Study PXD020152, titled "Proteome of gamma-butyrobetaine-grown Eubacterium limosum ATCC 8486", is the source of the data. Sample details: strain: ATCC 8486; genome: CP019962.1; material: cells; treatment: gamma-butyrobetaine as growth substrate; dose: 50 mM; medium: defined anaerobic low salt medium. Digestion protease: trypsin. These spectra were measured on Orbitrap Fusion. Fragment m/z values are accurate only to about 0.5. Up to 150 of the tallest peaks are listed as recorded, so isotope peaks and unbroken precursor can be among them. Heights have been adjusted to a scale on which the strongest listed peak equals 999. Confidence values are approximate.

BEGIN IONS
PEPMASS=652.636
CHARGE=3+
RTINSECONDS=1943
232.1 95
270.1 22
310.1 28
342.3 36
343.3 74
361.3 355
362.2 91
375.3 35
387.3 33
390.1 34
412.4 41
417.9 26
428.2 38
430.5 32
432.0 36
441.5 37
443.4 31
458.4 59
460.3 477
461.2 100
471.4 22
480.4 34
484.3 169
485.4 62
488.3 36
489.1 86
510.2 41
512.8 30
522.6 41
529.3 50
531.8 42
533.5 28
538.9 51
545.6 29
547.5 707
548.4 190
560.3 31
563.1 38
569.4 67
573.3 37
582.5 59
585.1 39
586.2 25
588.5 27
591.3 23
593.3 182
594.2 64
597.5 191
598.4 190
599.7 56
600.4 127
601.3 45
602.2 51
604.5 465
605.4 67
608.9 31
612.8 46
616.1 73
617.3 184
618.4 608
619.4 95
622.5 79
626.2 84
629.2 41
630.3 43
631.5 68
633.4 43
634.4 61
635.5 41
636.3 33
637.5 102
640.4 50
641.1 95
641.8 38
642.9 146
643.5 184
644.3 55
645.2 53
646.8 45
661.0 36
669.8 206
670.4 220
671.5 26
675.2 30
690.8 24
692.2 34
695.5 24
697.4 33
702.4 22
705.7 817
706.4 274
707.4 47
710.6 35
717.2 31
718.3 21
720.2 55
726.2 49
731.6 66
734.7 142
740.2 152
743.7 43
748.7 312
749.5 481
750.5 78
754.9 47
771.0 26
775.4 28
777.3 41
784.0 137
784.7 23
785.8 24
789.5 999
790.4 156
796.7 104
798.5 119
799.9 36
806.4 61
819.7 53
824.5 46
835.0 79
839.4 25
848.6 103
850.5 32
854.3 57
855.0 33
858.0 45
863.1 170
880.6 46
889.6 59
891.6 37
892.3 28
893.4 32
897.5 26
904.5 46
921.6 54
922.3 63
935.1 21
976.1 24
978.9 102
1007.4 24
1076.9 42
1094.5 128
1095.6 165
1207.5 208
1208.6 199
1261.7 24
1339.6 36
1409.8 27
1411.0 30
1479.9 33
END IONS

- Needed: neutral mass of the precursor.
  The calculation (m/z − 1.00728) × 3 returns 1954.886 Da.

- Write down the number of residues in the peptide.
  Its length is 20 residues.

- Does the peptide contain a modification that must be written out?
  Yes. To be listed: carbamidomethylation on C7.

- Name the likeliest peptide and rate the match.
  * GGGAFVC[Carbamidomethyl]GESTALMASVEGR: secure

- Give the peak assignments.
  232.1 y2 | 361.3 y3 | 460.3 y4 | 547.5 y5 | 618.4 y6 | 749.5 y7 | 626.2 y12++ | 734.7 y14++ | 784.0 y15++ | 1094.5 b12 | 1207.5 b13 | 604.5 b13++ | 669.8 b14++ | 1409.8 b15 | 705.7 b15++ | 748.7 b16++ | 798.5 b17++ | 863.1 b18++ | 529.3 y5-H2O | 600.4 y6-H2O | 848.6 y16-H2O++ | 740.2 b16-H2O++ | 789.5 b17-H2O++ | 362.2 y3 13C | 461.2 y4 13C | 548.4 y5 13C | 619.4 y6 13C | 750.5 y7 13C | 1208.6 b13 13C

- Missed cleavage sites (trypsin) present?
  None present.

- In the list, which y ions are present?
  y2, y3, y4, y5, y6, y7, y12, y14 and y15.

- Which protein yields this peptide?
  NADH dehydrogenase (B2M23_16040, A0AAC9W4I4), residues 275 to 294 (shared; other genes: 2).

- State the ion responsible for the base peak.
  The peak at m/z 789.5 is assigned to b17-H2O++, which represents the first 17 residues (GGGAFVCGESTALMASV), charge 2+ after loss of water.